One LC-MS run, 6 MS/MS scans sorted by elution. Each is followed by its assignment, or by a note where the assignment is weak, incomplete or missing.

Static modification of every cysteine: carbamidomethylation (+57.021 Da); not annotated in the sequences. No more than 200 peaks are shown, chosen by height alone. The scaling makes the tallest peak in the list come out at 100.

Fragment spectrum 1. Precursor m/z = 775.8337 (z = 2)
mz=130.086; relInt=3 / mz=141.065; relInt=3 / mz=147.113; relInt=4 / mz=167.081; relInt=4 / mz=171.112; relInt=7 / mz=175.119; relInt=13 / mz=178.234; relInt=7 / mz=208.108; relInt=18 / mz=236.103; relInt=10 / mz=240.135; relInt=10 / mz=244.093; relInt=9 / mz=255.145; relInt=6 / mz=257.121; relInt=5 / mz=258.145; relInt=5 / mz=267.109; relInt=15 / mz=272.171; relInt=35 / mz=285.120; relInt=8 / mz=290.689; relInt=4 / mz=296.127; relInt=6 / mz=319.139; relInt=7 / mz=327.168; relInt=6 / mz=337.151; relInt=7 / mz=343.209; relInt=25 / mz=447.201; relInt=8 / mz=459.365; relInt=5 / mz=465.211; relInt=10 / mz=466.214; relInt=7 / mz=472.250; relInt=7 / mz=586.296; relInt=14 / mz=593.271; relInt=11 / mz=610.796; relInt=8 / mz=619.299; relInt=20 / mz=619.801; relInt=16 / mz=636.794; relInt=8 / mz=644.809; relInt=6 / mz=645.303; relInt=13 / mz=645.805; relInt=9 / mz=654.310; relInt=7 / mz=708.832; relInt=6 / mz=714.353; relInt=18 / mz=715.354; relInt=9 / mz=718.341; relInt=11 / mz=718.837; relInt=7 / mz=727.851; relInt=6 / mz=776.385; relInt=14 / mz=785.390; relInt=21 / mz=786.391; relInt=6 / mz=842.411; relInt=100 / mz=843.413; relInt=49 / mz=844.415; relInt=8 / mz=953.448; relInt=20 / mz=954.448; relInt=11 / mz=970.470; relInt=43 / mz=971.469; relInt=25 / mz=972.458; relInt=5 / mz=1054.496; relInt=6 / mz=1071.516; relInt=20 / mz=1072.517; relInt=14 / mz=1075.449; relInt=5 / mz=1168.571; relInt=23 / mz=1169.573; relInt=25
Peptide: AGSS[Phospho]PTQGAQNEAPR (confidence 95%)
Theoretical neutral mass: 1549.6522 Da
Explained intensity: 68%
Backbone bonds with an ion: 11 of 14
Peak identities: 175.119 y1, 244.093 int NE, 255.145 y2-17, 272.171 y2, 285.120 b4-98, 327.168 int PTQ, 343.209 y3, 472.250 y4, 586.296 y5, 619.299 y12-98^2+, 619.801 y12-98^2+ isotope, 714.353 y6, 715.354 y6 isotope, 785.390 y7, 786.391 y7 isotope, 842.411 y8, 843.413 y8 isotope, 844.415 y8 2nd isotope, 953.448 y9-17, 954.448 y9-17 isotope, 970.470 y9, 971.469 y9 isotope, 1054.496 y10-17, 1071.516 y10, 1072.517 y10 isotope, 1168.571 y11, 1169.573 y11 isotope

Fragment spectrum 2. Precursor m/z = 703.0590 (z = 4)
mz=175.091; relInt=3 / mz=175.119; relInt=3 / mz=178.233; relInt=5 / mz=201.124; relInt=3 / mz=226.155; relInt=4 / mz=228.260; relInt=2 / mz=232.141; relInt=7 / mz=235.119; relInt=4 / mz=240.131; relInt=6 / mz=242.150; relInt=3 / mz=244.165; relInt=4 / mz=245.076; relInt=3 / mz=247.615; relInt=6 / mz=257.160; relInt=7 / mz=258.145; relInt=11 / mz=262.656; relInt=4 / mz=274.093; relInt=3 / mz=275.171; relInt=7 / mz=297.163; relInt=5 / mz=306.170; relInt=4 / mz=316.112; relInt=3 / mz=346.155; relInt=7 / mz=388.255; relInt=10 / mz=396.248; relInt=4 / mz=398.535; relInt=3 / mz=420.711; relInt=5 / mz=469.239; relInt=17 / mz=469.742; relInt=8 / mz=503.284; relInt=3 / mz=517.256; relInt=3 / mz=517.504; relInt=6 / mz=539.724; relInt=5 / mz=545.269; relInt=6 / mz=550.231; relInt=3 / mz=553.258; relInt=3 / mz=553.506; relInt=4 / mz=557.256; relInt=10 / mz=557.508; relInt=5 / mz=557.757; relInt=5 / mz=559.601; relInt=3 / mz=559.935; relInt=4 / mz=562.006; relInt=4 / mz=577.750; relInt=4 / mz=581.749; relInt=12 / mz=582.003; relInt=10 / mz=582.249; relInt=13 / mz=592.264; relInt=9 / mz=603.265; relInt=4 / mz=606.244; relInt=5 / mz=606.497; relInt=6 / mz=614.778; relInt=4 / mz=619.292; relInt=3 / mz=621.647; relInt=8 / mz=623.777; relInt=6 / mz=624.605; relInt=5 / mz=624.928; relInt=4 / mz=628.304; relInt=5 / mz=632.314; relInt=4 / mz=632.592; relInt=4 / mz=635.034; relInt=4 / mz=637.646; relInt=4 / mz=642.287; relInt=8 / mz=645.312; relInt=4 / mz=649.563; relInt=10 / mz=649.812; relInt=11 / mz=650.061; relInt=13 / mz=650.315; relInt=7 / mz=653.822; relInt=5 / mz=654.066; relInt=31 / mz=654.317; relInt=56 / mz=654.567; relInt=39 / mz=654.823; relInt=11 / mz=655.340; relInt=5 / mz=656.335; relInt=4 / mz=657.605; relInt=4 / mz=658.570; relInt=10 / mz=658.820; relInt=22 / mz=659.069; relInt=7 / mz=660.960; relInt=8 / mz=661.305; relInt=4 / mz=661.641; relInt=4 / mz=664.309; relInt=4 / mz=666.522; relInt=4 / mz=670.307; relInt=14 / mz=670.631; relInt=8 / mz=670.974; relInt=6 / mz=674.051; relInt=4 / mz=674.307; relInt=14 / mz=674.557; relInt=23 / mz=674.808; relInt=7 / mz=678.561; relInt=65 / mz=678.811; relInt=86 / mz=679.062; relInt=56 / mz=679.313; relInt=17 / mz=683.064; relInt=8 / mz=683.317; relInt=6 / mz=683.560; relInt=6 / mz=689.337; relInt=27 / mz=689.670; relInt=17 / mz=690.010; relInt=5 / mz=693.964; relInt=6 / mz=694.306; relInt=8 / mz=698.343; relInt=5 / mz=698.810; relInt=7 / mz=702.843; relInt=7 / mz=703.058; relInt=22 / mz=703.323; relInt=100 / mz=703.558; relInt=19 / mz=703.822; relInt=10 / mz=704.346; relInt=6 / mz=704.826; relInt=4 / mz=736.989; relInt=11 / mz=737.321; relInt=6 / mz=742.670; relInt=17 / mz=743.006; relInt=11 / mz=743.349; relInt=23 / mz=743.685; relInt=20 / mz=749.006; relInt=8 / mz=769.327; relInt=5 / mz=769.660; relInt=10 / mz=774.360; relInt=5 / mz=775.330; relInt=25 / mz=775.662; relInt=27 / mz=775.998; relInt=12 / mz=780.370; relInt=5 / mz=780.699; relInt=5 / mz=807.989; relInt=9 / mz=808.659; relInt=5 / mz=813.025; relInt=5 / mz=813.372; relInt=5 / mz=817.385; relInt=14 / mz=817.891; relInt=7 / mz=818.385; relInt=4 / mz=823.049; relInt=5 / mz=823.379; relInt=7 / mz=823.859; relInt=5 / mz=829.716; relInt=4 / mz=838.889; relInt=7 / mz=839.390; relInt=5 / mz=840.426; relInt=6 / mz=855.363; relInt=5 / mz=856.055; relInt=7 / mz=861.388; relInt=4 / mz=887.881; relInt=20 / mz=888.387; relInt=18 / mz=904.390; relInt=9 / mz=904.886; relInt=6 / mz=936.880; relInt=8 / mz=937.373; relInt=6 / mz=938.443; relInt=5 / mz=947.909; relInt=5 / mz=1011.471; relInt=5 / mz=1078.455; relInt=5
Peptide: RRT[Phospho]QS[Phospho]SGQDGRPQEEPHAEDLQK (confidence 60%); or RRT[Phospho]QSS[Phospho]GQDGRPQEEPHAEDLQK (confidence 30%); or RRTQS[Phospho]S[Phospho]GQDGRPQEEPHAEDLQK (confidence 5%)
Positional isomers that this scan does not fully resolve.
Peak identities (top candidate): 247.615 b3^2+, 257.160 y2-18, 258.145 y2-17, 262.656 b4-98^2+, 275.171 y2, 316.112 int AED, 346.155 b5-98^2+, 388.255 y3, 396.248 b3-98, 420.711 y7^2+, 469.239 y8^2+, 469.742 y8^2+ isotope, 503.284 y4, 539.724 b9-98^2+, 545.269 y14^3+, 624.928 b15^3+, 632.314 y5, 645.312 y17^3+, 674.307 y18^3+, 678.561 p-98^4+, 678.811 p-98^4+ isotope, 679.062 p-98^4+ 2nd isotope, 679.313 p-98^4+ 3rd isotope, 698.810 p-17^4+, 703.058 p^4+, 769.660 b19^3+, 780.370 y13-17^2+, 807.989 b20^3+, 817.385 y14^2+, 817.891 y14^2+ isotope, 818.385 y14^2+ 2nd isotope, 840.426 y7, 887.881 b15-98^2+, 888.387 b15-98^2+ isotope, 936.880 b15^2+, 937.373 b15^2+ isotope, 1078.455 b9-98

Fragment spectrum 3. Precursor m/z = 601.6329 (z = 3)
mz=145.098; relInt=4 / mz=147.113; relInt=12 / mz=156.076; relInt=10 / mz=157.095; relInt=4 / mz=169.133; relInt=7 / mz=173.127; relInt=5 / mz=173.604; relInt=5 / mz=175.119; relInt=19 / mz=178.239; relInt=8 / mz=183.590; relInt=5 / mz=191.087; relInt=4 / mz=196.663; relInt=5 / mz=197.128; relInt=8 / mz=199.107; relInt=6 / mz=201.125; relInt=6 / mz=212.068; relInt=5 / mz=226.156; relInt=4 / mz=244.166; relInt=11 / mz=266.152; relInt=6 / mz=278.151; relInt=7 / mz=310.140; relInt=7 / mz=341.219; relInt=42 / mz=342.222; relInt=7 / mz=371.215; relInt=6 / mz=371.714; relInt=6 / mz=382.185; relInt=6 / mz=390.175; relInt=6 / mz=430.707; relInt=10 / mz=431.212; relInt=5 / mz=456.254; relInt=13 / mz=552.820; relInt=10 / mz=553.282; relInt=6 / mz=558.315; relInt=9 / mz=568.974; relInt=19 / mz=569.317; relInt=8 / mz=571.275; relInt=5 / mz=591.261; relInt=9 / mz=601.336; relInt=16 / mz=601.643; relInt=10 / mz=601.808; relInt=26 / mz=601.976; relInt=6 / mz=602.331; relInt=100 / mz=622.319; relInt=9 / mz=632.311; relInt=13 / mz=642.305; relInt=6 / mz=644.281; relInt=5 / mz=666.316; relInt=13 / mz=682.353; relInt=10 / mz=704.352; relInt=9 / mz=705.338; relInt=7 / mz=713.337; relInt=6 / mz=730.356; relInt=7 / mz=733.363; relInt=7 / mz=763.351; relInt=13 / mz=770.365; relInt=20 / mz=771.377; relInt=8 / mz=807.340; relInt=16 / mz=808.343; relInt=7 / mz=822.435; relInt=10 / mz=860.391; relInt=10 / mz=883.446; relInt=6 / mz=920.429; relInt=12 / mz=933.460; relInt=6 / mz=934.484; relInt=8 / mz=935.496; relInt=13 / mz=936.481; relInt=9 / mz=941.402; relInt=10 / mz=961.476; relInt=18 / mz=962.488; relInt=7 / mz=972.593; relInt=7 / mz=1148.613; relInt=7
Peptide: T[Phospho]DPRSGIIIGAEGDPPK (confidence 45%); or TDPRS[Phospho]GIIIGAEGDPPK (confidence 45%)
Positional isomers that this scan does not fully resolve.
Peak identities (top candidate): 147.113 y1, 226.156 y2-18, 244.166 y2, 310.140 int DPP, 341.219 y3, 342.222 y3 isotope, 456.254 y4, 568.974 p-98^3+, 642.305 y6, 713.337 y7, 770.365 y8, 807.340 b7, 808.343 b7 isotope, 822.435 b8-98, 883.446 y9, 920.429 b8, 1148.613 y12-18

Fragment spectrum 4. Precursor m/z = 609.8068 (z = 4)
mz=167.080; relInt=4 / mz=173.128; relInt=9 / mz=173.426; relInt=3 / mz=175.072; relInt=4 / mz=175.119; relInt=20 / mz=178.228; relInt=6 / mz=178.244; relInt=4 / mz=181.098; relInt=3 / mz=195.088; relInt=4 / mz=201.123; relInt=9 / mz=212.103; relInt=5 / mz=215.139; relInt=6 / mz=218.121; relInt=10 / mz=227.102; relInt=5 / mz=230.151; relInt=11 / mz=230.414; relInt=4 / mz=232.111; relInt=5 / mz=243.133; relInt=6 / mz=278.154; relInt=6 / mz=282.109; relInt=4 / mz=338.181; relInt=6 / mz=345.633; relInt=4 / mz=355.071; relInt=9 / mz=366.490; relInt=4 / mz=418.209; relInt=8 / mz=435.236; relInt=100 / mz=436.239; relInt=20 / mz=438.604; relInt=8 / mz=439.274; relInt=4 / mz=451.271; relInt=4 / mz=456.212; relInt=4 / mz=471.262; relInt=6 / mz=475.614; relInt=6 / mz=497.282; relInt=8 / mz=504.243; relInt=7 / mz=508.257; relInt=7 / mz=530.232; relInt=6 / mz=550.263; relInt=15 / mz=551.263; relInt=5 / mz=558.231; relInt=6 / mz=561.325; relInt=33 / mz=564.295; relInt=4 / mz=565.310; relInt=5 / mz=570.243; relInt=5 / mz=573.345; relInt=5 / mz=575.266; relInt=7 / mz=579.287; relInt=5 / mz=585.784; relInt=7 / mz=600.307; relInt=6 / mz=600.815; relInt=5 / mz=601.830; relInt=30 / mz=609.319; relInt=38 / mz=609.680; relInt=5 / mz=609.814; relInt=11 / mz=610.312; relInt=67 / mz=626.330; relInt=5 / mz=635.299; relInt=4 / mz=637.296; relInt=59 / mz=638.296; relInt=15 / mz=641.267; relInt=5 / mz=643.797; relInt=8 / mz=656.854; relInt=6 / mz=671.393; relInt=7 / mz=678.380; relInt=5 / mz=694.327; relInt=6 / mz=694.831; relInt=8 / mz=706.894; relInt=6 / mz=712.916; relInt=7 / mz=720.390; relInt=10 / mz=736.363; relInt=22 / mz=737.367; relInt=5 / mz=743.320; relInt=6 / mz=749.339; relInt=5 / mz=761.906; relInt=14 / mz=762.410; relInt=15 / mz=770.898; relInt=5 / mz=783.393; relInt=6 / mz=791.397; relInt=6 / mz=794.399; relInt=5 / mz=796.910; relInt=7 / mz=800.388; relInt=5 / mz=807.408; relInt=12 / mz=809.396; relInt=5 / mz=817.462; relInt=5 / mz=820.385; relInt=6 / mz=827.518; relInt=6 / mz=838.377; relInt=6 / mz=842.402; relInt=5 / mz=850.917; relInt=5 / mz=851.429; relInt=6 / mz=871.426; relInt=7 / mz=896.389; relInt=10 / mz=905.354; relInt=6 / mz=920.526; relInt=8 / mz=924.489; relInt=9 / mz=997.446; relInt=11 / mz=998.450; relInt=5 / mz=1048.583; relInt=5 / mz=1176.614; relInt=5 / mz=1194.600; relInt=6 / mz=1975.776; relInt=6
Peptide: VTKPNLTKPPS[Phospho]PVTCVSDPYR (confidence 70%); or VTKPNLT[Phospho]KPPSPVTCVSDPYR (confidence 25%)
Positional isomers that this scan does not fully resolve.
Peak identities (top candidate): 173.128 a2, 175.119 y1, 201.123 b2, 212.103 int PN, 215.139 int LT, 218.121 y3^2+, 230.151 int TK, 338.181 y2, 418.209 y3-17, 435.236 y3, 436.239 y3 isotope, 550.263 y4, 551.263 y4 isotope, 558.231 int PPS[Phospho]PV, 573.345 b11-98^2+, 637.296 y5, 638.296 y5 isotope, 671.393 b13-98^2+, 720.390 b13^2+, 736.363 y6, 737.367 y6 isotope, 761.906 b14-18^2+, 762.410 b14-18^2+ isotope, 770.898 b14^2+, 842.402 b15-17^2+, 850.917 b15^2+, 896.389 y7, 997.446 y8, 998.450 y8 isotope

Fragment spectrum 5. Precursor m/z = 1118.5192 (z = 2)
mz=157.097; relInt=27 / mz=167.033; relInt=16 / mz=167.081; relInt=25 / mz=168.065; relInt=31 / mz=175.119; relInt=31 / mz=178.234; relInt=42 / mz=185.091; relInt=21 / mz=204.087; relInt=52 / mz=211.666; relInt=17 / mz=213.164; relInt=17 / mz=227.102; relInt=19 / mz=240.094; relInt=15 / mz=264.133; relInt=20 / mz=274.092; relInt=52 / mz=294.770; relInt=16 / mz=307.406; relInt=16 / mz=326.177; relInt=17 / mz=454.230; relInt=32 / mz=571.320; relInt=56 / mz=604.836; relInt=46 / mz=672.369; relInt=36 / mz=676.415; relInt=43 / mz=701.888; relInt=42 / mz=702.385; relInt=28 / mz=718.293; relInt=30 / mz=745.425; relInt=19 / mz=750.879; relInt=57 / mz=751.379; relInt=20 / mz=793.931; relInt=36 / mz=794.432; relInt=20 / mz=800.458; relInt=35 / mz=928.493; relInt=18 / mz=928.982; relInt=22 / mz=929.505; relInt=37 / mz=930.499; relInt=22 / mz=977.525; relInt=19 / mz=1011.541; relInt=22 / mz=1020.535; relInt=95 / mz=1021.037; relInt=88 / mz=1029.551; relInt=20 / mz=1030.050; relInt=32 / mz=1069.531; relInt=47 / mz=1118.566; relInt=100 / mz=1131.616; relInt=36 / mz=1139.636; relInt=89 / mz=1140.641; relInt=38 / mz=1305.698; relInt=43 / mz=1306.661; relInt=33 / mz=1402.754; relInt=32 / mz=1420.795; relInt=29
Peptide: SPSLS[Phospho]PSPPS[Phospho]PIEKTPLGER (confidence 60%); or SPS[Phospho]LSPSPPS[Phospho]PIEKTPLGER (confidence 20%); or S[Phospho]PSLSPSPPS[Phospho]PIEKTPLGER (confidence 20%)
Positional isomers that this scan does not fully resolve.
Peak identities (top candidate): 157.097 a2, 167.081 b2-18, 175.119 y1, 185.091 b2, 454.230 b5-98, 571.320 y5, 604.836 y11-98^2+, 672.369 y6, 701.888 y13-98^2+, 702.385 y13-98^2+ isotope, 718.293 b7-18, 750.879 y13^2+, 751.379 y13^2+ isotope, 793.931 y15-98^2+, 794.432 y15-98^2+ isotope, 800.458 y7, 929.505 y8, 1069.531 p-98^2+, 1139.636 y10, 1140.641 y10 isotope, 1305.698 y12-98, 1306.661 y11, 1402.754 y13-98

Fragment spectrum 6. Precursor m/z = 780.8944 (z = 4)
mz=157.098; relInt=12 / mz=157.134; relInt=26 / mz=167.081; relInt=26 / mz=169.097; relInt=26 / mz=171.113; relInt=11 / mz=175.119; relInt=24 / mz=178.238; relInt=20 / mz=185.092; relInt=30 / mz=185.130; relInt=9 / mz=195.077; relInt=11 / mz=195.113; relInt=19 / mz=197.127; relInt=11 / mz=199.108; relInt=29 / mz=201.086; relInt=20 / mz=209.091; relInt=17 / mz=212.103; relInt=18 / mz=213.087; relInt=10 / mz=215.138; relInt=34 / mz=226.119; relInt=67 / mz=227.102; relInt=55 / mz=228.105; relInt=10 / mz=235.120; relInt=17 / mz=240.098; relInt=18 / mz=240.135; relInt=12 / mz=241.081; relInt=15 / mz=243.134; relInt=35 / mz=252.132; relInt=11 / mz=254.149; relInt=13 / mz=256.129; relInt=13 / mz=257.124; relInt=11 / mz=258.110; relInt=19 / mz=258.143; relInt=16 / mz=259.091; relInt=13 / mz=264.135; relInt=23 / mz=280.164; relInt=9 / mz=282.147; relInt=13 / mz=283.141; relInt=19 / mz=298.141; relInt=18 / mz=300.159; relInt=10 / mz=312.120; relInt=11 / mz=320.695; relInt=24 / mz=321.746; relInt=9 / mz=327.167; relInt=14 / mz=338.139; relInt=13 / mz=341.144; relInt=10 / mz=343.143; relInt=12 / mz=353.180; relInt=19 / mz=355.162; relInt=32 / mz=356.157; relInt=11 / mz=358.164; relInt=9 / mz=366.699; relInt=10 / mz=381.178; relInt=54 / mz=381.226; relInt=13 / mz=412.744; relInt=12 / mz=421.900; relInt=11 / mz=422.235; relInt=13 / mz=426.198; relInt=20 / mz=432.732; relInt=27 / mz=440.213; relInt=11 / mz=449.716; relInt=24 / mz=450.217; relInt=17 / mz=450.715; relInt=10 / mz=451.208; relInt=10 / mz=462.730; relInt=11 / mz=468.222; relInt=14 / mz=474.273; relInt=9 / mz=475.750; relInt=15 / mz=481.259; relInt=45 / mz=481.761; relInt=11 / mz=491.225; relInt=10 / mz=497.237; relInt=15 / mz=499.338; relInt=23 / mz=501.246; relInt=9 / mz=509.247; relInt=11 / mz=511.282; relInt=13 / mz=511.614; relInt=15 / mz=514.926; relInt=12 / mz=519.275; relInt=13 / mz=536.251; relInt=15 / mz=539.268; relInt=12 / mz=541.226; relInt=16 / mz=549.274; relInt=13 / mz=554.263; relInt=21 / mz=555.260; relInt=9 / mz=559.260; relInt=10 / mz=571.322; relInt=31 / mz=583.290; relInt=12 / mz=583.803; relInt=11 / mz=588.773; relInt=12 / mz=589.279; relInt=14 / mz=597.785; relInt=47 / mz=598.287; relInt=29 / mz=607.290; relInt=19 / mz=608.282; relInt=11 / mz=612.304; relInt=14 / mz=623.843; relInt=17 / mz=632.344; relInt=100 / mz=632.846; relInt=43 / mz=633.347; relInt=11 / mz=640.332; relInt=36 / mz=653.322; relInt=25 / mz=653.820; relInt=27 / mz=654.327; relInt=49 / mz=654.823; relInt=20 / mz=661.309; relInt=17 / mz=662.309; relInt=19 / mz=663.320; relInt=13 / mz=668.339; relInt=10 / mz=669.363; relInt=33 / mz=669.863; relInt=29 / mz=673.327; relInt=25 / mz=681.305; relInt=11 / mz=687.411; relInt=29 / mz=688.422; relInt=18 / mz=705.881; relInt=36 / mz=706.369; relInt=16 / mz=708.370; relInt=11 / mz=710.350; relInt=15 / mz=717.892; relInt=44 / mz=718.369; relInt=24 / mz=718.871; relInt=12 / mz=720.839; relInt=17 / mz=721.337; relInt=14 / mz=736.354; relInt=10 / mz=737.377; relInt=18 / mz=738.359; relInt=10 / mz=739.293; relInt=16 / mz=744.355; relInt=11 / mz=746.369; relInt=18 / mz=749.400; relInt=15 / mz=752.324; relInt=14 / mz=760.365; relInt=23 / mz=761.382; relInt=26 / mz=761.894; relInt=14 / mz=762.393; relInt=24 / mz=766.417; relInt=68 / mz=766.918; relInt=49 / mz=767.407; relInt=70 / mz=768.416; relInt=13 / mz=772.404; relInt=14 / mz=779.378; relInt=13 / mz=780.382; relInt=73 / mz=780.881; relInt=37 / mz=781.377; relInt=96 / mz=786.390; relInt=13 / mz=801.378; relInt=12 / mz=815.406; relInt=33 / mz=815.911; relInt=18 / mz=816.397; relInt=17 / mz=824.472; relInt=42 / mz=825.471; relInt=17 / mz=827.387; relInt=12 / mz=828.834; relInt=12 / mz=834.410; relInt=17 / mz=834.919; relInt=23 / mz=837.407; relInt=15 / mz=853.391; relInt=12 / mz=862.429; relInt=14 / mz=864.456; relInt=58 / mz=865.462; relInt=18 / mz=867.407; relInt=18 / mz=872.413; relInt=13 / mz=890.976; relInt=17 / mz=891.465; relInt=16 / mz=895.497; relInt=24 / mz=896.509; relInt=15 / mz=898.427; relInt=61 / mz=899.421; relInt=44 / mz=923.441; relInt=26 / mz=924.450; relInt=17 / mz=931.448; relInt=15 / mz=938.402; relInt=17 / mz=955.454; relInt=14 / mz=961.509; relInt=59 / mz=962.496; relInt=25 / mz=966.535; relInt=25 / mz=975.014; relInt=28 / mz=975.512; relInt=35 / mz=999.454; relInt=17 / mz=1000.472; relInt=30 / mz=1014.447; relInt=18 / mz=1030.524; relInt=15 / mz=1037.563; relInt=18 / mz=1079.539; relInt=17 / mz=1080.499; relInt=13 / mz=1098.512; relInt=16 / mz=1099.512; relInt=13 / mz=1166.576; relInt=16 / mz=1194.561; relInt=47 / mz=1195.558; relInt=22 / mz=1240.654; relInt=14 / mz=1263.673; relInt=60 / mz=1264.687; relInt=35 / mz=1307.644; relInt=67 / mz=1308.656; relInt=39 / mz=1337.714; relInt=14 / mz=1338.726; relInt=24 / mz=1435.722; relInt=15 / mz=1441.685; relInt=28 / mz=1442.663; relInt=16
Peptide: VKEVHDELEDLPSPPPPLS[Phospho]PPPTTSPHK (confidence 90%)
Theoretical neutral mass: 3119.5216 Da
Explained intensity: 29%
Backbone bonds with an ion: 11 of 27
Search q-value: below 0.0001
Peak identities: 226.119 y4-17^2+, 264.135 int PSP-18, 282.147 int PSP, 327.167 y6-17^2+, 381.226 y3, 432.732 y8^2+, 475.750 b8^2+, 481.259 y9^2+, 481.761 y9^2+ isotope, 588.773 b10-18^2+, 589.279 b10-17^2+, 597.785 b10^2+, 598.287 b10^2+ isotope, 653.322 y6-17, 654.327 b11^2+, 654.823 b11^2+ isotope, 661.309 y12-17^2+, 669.363 y13-98^2+, 669.863 y13-98^2+ isotope, 708.370 b6, 717.892 y14-98^2+, 746.369 b13^2+, 749.400 y7-18, 766.417 y15-98^2+, 766.918 y15-98^2+ isotope, 767.407 y7, 768.416 y7 isotope, 786.390 b14-17^2+, 815.406 y15^2+, 815.911 y15^2+ isotope, 834.410 b15-18^2+, 834.919 b15-18^2+ isotope, 837.407 b7, 864.456 y8, 865.462 y8 isotope, 961.509 y9, 1030.524 y10-98, 1079.539 b9, 1166.576 a10, 1194.561 b10, 1195.558 b10 isotope, 1240.654 y12-98, 1307.644 b11, 1308.656 b11 isotope, 1337.714 y13-98

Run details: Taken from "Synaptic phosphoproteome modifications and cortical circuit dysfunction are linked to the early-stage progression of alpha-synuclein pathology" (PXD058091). The sample was obtained from Mus musculus. Sample details: strain: C57; material: sensorimotor cortex homogenate; treatment: alpha-synuclein preformed fibrils; time: 3 months post-injection; extract: phosphopeptide enrichment (PolyMAC). Digestion: trypsin. Peptides were fragmented with HCD and the spectra were recorded on Orbitrap Fusion Lumos.